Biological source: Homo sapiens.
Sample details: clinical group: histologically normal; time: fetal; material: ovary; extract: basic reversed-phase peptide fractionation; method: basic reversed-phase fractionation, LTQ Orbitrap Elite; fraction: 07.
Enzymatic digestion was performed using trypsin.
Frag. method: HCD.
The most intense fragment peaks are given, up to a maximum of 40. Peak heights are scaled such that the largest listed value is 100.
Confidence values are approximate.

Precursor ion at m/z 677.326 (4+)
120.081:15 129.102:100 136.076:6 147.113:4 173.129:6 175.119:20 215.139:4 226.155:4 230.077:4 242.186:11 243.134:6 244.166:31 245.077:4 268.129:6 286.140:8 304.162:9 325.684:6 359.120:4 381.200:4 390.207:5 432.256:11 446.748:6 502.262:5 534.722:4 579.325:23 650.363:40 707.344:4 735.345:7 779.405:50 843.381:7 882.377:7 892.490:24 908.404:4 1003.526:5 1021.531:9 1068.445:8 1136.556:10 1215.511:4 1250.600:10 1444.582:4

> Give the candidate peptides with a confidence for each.
1) IKTADRQYM[+15.9949]EGFNDELEAFKER, probability 0.98

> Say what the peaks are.
  120.081 imm F
  136.076 imm Y
  175.119 y1
  215.139 internal EL-CO
  230.077 internal ND
  242.186 b2
  243.134 internal EL
  245.077 internal DE
  304.162 y2
  325.684 y5^2
  359.120 internal NDE
  381.200 y6-H2O^2
  390.207 y6^2
  432.256 y3
  446.748 y7^2
  502.262 y8-H2O^2
  579.325 y4
  650.363 y5
  779.405 y6
  843.381 b14^2
  892.490 y7
  1003.526 y8-H2O
  1021.531 y8
  1136.556 y9
  1250.600 y10

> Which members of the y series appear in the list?
y1, y2, y3, y4, y5, y6, y7, y8, y9 and y10.

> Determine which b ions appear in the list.
b2 and b14.